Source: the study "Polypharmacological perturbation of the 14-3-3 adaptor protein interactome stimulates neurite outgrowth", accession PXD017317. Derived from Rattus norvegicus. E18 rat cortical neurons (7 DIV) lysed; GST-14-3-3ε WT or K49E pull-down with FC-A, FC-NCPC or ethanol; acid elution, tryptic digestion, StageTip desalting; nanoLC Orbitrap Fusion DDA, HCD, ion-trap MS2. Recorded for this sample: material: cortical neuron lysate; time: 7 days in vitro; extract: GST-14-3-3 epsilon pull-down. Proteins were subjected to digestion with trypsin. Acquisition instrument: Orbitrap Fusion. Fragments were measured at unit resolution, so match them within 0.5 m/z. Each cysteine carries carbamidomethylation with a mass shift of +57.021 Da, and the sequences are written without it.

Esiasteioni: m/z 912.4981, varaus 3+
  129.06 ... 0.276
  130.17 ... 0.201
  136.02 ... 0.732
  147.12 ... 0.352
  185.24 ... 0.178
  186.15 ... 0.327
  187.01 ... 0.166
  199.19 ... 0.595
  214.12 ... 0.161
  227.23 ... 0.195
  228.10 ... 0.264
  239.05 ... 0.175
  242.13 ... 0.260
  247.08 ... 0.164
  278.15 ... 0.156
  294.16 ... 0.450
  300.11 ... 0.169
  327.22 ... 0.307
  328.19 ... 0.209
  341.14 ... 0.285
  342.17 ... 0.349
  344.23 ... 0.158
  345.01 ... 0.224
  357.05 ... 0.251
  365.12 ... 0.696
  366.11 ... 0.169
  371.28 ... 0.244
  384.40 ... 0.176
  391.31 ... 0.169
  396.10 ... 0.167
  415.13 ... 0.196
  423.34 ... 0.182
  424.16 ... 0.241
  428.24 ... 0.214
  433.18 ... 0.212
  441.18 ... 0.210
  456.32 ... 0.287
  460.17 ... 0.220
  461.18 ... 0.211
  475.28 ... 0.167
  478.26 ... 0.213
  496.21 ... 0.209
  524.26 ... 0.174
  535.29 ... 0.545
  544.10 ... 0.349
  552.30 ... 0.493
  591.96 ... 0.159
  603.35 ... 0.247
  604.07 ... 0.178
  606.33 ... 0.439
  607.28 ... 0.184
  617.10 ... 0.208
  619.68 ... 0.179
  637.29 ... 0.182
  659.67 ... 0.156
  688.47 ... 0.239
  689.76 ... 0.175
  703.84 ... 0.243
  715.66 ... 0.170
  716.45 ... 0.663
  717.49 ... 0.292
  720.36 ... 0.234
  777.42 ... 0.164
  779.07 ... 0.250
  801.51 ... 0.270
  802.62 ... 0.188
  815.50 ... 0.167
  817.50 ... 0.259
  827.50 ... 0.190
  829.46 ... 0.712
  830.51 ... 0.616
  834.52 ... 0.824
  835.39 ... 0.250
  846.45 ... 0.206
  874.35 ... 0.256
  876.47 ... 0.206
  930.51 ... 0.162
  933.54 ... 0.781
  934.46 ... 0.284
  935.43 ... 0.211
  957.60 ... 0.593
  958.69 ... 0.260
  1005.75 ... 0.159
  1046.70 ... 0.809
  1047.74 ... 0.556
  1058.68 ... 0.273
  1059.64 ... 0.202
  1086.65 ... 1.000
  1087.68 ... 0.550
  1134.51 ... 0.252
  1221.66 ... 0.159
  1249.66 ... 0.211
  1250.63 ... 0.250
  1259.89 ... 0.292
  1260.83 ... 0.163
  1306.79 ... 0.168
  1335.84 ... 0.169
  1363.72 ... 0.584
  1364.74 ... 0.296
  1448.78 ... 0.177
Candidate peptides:
* ALRDFLLQEYGGLNVLVNNAGIAFK | 0.99
Theoretical neutral mass: 2734.4806 Da
Precursor error: -3.0 ppm
Observed mass: 2734.472 Da
Peak assignments: y1 147.12 | y2 294.16 | y3 365.12 | y4 478.26 | y5 535.29 | y6 606.33 | y7 720.36 | y8 834.52 | y9 933.54 | y10 1046.70 | y14 2+ 715.66 | b2 185.24 | b4 456.32 | b5 603.35 | b6 716.45 | b7 829.46 | b8 957.60 | b9 1086.65 | b9 2+ 544.10 | b10 1249.66 | b11 1306.79 | b12 1363.72 | a4 428.24 | a6 688.47 | a7 801.51 | b23 2+ or a10 1221.66 | imm. Y 136.02 | y3 iso1 366.11 | y6 iso1 607.28 | b6 iso1 717.49 | y8 iso1 835.39 | y9 iso1 934.46 | b8 iso1 958.69 | y10 iso1 1047.74 | b9 iso1 1087.68 | b12 iso1 1364.74